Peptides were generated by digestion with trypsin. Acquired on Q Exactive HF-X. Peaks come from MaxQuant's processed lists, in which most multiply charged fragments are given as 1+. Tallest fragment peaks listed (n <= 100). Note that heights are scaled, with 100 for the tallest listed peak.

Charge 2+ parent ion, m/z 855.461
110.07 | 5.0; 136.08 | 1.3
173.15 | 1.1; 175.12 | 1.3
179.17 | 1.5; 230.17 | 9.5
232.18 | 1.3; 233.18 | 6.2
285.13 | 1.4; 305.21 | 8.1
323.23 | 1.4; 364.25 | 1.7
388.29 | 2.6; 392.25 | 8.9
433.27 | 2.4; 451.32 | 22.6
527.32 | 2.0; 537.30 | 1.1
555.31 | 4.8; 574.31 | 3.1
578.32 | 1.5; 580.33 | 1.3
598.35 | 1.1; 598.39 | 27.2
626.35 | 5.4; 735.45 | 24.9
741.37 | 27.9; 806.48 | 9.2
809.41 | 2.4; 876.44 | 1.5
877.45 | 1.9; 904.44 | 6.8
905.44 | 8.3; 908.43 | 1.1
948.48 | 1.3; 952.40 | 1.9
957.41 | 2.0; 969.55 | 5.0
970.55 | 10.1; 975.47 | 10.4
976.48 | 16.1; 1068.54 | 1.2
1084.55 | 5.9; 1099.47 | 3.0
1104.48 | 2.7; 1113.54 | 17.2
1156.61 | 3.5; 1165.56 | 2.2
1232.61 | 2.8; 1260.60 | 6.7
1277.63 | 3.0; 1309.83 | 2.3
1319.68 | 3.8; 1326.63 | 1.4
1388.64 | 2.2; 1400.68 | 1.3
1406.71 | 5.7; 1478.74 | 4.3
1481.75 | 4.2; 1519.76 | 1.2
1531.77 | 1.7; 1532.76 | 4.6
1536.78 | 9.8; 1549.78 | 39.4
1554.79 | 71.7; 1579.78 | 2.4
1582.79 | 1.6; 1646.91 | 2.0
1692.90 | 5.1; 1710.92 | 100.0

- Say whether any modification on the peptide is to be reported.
  Yes, it is modified: a TMTpro tag on the N-terminus and a TMTpro tag on K9.

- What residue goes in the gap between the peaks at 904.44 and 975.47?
  The gap equals 71.03 and corresponds to alanine (A), which has a residue mass of 71.04.

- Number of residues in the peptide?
  It has 9 residues.

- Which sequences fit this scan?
  [TMTpro]-SYADYAHFK[TMTpro]
Match confidence: 99%

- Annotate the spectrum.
  110.07: imm H
136.08: imm Y
305.21: intact tag
364.25: a1
392.25: b1
451.32: y1
527.32: a2
537.30: b2-H2O
555.31: b2
598.35: a3
598.39: y2
626.35: b3
735.45: y3
741.37: b4
806.48: y4
876.44: a5
904.44: b5
969.55: y5
975.47: b6

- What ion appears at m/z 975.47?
  You are looking at b6 at m/z 975.47, which corresponds to the first 6 residues (SYADYA), charge 1+.

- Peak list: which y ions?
  y1, y2, y3, y4 and y5.